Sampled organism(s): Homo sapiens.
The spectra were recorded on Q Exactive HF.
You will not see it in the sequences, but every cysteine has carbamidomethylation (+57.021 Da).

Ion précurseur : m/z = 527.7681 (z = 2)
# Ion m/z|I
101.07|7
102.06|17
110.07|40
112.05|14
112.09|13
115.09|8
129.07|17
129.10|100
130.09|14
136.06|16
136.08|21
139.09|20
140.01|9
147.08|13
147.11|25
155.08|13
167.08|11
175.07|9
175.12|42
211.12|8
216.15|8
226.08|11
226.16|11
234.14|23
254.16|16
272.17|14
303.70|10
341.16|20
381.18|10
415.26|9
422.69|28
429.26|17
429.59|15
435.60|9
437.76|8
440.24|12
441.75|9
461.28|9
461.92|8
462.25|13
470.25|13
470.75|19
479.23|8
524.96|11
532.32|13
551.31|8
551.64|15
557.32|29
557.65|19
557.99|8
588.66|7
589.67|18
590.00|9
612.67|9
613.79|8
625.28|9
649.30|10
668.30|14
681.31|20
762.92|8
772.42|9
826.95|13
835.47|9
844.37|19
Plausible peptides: no peptide assigned
Measured neutral mass: 1053.522 Da